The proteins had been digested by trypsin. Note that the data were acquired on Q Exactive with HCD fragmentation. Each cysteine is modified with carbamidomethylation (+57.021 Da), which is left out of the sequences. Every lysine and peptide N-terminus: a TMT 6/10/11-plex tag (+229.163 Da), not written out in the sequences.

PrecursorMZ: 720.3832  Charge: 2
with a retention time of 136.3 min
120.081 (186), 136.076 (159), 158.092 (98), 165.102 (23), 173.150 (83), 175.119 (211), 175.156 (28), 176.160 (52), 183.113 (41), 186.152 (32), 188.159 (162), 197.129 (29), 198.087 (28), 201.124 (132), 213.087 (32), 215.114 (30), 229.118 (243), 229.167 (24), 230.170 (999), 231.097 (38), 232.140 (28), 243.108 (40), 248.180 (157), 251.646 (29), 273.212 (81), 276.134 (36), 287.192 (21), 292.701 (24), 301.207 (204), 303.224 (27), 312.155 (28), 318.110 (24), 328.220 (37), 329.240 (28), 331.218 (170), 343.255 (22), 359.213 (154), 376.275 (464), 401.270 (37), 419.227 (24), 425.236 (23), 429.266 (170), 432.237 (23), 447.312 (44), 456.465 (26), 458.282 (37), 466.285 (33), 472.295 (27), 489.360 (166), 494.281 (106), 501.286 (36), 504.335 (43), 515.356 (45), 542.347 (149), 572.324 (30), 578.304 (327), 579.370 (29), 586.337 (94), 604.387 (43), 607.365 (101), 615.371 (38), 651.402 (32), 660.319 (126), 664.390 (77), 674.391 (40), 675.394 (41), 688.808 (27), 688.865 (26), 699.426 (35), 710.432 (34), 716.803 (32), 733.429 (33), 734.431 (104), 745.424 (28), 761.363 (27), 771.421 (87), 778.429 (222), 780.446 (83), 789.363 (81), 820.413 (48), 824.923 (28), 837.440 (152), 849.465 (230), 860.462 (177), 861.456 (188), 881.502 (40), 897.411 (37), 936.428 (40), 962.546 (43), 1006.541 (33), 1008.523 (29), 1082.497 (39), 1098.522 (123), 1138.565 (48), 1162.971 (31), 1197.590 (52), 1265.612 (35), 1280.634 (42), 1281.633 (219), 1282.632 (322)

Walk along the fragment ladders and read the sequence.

The neutral mass calculated from the precursor m/z 720.3832 and charge 2+ is 1438.752 Da.

y-ion ladder, read starting at the C-terminus, from H2O plus a proton (19.018):
y1 376.275: +357.257 = K(+229.16)
y2 504.335: +128.060 = Q
y3 651.402: +147.067 = F
y4 780.446: +129.044 = E
What is left from the last y ion to MH+: 659.31 = an unresolved gap

The b series goes from the N-terminus, and its starting value is a proton (1.007):
b1 359.213: +358.206 = E with the terminal +229.16
b3 660.319: +301.106 = a gap that fits D + W (order open)
b4 789.363: +129.044 = E
b5 936.428: +147.065 = F
Step from the last b ion to MH+ less water: 485.32 = a gap that fits K(+229.16) + Q (order open)

Partial sequence: E<301.106>EFQK.

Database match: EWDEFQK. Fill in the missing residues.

- WD: calculated 301.106, observed 301.106
The whole peptide comes to 1438.750 Da, against 1438.752 measured.

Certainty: 95%
What each peak is: 230.170 (intact tag), 376.275 (y1), 120.081 (immonium F), 331.218 (a1), 359.213 (b1), 660.319 (b3), 780.446 (y4), 789.363 (b4), 504.335 (y2), 936.428 (b5), 651.402 (y3), 761.363 (a4)